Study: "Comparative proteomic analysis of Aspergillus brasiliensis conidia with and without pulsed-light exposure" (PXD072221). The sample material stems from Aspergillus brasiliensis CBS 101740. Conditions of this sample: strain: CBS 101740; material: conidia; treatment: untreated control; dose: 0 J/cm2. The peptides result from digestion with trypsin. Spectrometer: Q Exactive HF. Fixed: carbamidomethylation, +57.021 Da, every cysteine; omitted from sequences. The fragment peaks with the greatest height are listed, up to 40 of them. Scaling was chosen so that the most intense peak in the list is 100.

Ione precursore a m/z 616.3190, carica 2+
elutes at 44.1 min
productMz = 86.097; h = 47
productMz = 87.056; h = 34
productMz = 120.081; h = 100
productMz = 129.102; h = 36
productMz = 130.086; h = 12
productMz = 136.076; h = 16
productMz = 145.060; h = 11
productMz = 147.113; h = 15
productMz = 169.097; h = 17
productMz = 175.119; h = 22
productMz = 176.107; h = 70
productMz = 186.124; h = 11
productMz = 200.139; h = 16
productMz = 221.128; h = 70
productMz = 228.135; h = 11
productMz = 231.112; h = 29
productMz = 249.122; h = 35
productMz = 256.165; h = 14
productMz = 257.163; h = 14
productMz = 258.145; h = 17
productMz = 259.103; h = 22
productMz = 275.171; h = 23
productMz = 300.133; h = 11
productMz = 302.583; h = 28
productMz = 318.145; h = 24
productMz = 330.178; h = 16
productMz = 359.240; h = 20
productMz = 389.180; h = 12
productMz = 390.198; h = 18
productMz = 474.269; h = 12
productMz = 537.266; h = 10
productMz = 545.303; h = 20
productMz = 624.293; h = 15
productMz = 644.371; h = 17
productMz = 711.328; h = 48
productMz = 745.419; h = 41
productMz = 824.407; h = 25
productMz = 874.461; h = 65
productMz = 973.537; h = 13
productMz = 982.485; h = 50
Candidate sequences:
#1 GSNVETVADALR | 99%
Molecular formula: C50H86N16O20; Precursor error: +2.4 ppm; Bond coverage: 9 of 11; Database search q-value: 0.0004; Protein match: Non-repetitive nucleoporin (ASPBRDRAFT_29283, A0A1L9UL06); Protein positions: 838-849; Taxon: Aspergillus brasiliensis; Measured neutral mass: 1230.623 Da
Marked peaks: 86.10 is L/I immonium, 87.06 is N immonium, 145.06 is b2, 175.12 is y1, 259.10 is b3, 359.24 is y3, 474.27 is y4, 545.30 is y5, 644.37 is y6, 745.42 is y7, 874.46 is y8, 973.54 is y9